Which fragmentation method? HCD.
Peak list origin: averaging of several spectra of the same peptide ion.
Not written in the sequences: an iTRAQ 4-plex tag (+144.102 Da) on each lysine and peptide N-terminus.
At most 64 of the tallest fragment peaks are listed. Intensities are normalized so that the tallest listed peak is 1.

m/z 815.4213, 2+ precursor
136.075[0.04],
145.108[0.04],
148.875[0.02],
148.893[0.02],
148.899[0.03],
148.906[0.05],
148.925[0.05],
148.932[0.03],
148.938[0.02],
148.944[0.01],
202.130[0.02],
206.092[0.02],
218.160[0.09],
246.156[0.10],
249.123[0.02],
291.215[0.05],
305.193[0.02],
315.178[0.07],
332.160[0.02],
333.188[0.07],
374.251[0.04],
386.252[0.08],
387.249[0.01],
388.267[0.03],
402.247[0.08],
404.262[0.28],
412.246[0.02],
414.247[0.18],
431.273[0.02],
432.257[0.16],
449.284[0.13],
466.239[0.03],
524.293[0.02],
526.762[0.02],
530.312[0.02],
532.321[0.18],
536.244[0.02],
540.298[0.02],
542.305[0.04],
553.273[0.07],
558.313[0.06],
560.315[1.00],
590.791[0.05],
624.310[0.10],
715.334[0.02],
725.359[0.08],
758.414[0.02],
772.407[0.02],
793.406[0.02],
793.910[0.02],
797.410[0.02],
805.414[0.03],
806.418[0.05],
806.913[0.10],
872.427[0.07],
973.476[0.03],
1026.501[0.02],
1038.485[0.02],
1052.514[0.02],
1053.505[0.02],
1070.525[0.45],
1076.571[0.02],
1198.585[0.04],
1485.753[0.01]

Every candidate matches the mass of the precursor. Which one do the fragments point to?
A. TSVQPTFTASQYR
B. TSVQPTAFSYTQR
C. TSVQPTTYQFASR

A: TSVQPTFTASQYR. b and y ions matched to peaks: 13 for A, 9 for B and 9 for C.

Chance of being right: 0.99
Fragment matches: {"Y immonium": 136.075, "cleaved tag": 145.108, "a_1": 218.160, "b_1": 246.156, "int(TF)": 249.123, "a_2": 305.193, "b_2-H2O": 315.178, "b_2": 333.188, "a_3": 404.262, "b_3-H2O": 414.247, "b_3": 432.257, "y_3": 466.239, "y_9-H2O^2+": 526.762, "a_4": 532.321, "y_4-NH3": 536.244, "b_4-H2O": 542.305, "y_4": 553.273, "b_4": 560.315, "y_10-H2O^2+": 590.791, "y_5": 624.310, "y_6": 725.359, "b_6": 758.414, "precursor-H2O^2+": 806.418, "precursor-NH3^2+": 806.913, "y_7": 872.427, "y_8": 973.476, "y_9-H2O": 1052.514, "y_9-NH3": 1053.505, "y_9": 1070.525, "y_10": 1198.585}